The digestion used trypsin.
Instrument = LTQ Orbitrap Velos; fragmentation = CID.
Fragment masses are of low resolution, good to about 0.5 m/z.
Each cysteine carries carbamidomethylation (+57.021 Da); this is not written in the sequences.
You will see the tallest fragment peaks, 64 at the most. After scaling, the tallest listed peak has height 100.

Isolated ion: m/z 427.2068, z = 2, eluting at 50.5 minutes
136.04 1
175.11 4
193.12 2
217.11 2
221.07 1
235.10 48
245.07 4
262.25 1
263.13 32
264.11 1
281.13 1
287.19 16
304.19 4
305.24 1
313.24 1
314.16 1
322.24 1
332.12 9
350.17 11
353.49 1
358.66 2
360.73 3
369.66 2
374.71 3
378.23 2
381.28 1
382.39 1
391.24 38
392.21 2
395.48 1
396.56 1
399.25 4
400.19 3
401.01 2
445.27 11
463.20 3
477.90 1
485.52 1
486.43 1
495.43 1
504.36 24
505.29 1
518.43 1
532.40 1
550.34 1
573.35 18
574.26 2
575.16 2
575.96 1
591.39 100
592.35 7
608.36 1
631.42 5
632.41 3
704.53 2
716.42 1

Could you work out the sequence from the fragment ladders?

The precursor m/z of 427.2068 at charge 2+ translates to a neutral mass of 852.399 Da.

y series | from C-terminus | start H2O + H+ (19.018):
y1 175.11: +156.09 = R
y2 304.19: +129.08 = E
y3 391.24: +87.05 = S
y4 504.36: +113.12 = L/I
y5 591.39: +87.03 = S
Spacing between the final y ion and MH+: 262.02 = a gap, perhaps D + F, or D + M(+15.99), or M + M, or V + Y

b series from the N-terminal end, starting value H+ (1.007):
b2 263.13: +262.12 = a gap, perhaps D + F, or D + M(+15.99), or M + M, or V + Y
b3 350.17: +87.04 = S
b4 463.20: +113.03 = L/I
The whole peptide (MH+ - H2O) lies 372.20 above the last b ion, matching possibly W + W

Combined: <gap 262.12>SLSER. These steps give only the mass of each gap. Read L as L or I.

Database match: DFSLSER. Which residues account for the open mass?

262.12: DF, 262.095 by calculation
Its calculated mass is 852.398 Da, and the precursor gives 852.399.

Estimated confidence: 0.99
Fragment annotation: 175.11 -> y(1), 304.19 -> y(2), 391.24 -> y(3), 504.36 -> y(4), 591.39 -> y(5), 369.66 -> y(6)^2+, 263.13 -> b(2), 350.17 -> b(3), 463.20 -> b(4), 573.35 -> y(5)-18, 360.73 -> y(6)-18^2+, 245.07 -> b(2)-18, 332.12 -> b(3)-18, 445.27 -> b(4)-18, 235.10 -> a(2), 287.19 -> y(2)-17 or y(5)-18^2+, 392.21 -> y(3) iso1, 505.29 -> y(4) iso1, 592.35 -> y(5) iso1